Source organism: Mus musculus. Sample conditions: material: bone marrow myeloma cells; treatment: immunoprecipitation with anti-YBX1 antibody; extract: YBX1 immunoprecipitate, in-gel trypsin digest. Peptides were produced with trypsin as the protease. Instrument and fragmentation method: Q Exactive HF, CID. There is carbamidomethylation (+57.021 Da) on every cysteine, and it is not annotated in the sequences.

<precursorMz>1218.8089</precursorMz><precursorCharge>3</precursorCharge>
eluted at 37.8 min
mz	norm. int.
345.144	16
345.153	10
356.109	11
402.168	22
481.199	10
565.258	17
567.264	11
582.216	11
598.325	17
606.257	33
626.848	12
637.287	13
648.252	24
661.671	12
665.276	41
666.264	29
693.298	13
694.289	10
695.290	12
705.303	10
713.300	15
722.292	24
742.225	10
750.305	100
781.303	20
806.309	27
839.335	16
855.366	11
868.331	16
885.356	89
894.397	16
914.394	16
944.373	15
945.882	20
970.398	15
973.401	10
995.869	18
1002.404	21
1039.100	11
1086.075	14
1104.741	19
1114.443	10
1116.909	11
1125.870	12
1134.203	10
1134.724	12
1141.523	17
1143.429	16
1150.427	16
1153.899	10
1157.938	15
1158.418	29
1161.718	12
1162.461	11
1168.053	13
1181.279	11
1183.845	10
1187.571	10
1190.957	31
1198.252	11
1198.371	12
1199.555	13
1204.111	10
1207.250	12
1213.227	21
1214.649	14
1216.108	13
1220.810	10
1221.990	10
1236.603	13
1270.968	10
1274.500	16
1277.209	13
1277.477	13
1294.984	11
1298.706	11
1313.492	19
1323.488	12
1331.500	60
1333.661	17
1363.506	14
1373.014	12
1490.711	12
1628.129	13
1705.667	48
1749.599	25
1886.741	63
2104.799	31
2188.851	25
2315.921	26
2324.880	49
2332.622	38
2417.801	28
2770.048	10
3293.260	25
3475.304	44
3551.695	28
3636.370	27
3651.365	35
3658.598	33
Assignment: unassigned
Observed mass: 3653.405 Da